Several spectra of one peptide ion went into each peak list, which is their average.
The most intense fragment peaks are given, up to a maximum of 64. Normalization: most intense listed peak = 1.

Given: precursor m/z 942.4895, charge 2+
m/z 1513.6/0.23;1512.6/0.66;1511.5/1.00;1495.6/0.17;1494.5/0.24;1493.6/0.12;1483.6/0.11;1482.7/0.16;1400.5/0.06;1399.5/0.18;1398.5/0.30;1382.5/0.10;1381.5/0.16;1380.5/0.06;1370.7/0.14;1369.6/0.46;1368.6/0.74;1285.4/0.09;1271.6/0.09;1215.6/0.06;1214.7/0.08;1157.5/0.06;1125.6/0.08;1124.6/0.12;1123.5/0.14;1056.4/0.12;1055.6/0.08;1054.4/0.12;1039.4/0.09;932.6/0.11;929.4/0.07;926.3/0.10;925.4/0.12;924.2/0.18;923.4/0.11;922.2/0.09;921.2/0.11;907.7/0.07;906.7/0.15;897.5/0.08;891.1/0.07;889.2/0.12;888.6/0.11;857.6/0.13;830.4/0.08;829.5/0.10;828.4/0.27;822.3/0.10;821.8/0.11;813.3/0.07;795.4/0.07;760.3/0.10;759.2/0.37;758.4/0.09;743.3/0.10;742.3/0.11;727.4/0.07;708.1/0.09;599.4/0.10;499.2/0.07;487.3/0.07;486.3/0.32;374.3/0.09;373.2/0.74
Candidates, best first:
1) GLAC[Carbamidomethyl]NPGC[Carbamidomethyl]IITQILPEK (confident, 99%)
PTMs: carbamidomethylation on C4 and carbamidomethylation on C8; Elemental formula: C81H138N22O25S2; Bonds covered: 12 of 16; Stretches of unproven order: G1-L2, P15-K17
What each peak is:
m/z 1513.6/0.23 none;1512.6/0.66 b14 13C;1511.5/1.00 b14;1495.6/0.17 none;1494.5/0.24 none;1493.6/0.12 b14-H2O;1483.6/0.11 y13 13C;1482.7/0.16 y13;1400.5/0.06 none;1399.5/0.18 b13 13C;1398.5/0.30 b13;1382.5/0.10 b13-NH3 13C;1381.5/0.16 b13-NH3;1380.5/0.06 b13-H2O;1370.7/0.14 none;1369.6/0.46 y12 13C;1368.6/0.74 y12;1285.4/0.09 b12;1271.6/0.09 y11;1215.6/0.06 y10 13C;1214.7/0.08 y10;1157.5/0.06 b11;1125.6/0.08 none;1124.6/0.12 none;1123.5/0.14 none;1056.4/0.12 b10;1055.6/0.08 y9 13C;1054.4/0.12 y9;1039.4/0.09 b10-NH3;932.6/0.11 none;929.4/0.07 none;926.3/0.10 none;925.4/0.12 none;924.2/0.18 none;923.4/0.11 y8-H2O;922.2/0.09 none;921.2/0.11 none;907.7/0.07 none;906.7/0.15 none;897.5/0.08 none;891.1/0.07 none;889.2/0.12 none;888.6/0.11 none;857.6/0.13 y15++;830.4/0.08 none;829.5/0.10 y7 13C;828.4/0.27 y7;822.3/0.10 none;821.8/0.11 y14++;813.3/0.07 b8-NH3;795.4/0.07 none;760.3/0.10 none;759.2/0.37 none;758.4/0.09 none;743.3/0.10 none;742.3/0.11 none;727.4/0.07 y6;708.1/0.09 none;599.4/0.10 y5;499.2/0.07 b5-NH3;487.3/0.07 y4 13C;486.3/0.32 y4;374.3/0.09 y3 13C;373.2/0.74 y3

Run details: Material from Rattus norvegicus was analysed. These are CID spectra. Fragment m/z values are accurate only to about 0.5.